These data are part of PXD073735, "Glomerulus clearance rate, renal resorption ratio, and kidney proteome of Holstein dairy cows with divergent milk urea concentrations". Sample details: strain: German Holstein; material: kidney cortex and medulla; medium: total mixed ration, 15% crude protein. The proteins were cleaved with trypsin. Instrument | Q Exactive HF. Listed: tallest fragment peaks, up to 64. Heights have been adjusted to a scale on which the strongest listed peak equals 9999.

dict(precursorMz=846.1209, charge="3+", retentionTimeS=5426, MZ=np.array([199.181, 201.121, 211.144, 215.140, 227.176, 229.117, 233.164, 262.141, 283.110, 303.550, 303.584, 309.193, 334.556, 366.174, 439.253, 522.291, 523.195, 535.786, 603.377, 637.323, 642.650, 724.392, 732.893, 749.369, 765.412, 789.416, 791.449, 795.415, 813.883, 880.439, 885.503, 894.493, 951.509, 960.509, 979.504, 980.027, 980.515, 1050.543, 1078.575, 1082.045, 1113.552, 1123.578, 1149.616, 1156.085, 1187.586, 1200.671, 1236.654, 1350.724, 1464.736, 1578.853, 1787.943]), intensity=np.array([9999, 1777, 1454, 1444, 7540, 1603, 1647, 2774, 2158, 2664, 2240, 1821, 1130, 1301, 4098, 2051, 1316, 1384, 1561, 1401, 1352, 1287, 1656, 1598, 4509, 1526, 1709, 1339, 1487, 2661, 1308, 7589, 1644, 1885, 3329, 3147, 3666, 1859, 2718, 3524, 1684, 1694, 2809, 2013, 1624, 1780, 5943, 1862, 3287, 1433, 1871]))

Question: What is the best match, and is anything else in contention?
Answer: ILFGM[Oxidation]GNPLLDISAVVDKDFLDK (99%)

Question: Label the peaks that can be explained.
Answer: 199.181 is a2 | 201.121 is internal-IS | 211.144 is internal-PL | 227.176 is b2 | 229.117 is internal-LD | 262.141 is y2 | 439.253 is internal-PLLD | 522.291 is y4 | 637.323 is y5 | 732.893 is y13++ | 749.369 is b7 | 765.412 is y6 | 789.416 is y14++ | 880.439 is y7 | 885.503 is y16-H2O++ | 894.493 is y16++ | 951.509 is y17++ | 979.504 is y8 | 980.027 is y18++ | 980.515 is y8 13C | 1078.575 is y9 | 1082.045 is y20++ | 1149.616 is y10 | 1236.654 is y11 | 1464.736 is y13 | 1787.943 is y16

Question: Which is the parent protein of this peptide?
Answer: Adenosine kinase (ADK, A0AAA9TAD8), residues 8 to 30.

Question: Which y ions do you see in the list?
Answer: y2, y4, y5, y6, y7, y8, y9, y10, y11, y13, y14, y16, y17, y18 and y20.

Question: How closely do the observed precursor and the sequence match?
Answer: The theoretical m/z is 846.1171, which gives an error of +4.5 ppm.